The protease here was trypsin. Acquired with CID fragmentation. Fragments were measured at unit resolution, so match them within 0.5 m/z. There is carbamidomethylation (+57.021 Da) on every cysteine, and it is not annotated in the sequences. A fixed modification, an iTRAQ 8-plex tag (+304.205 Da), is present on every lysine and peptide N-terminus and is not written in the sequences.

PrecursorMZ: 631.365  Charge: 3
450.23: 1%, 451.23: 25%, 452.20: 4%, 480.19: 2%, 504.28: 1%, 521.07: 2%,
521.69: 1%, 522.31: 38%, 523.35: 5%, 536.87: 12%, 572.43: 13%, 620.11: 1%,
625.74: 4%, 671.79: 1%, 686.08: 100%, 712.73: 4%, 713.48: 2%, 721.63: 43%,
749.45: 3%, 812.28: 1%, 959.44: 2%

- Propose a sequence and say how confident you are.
  ESGYAFIANLAK [0.99]

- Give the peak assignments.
  451.23 [y1+ +K], 522.31 [y2+ +A], 749.45 [y4+ +NL], 959.44 [b6+], 536.87 [b7++ +I], 572.43 [b8++ +A], 686.08 [b10++ +NL], 721.63 [b11++ +A], 452.20 [y1+ iso1], 523.35 [y2+ iso1]

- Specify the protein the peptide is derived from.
  Importin subunit beta-4 (KAP123, P40069), residues 592 to 603.

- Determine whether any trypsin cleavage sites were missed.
  Count: 0.

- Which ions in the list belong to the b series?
  b6, b7, b8, b10 and b11.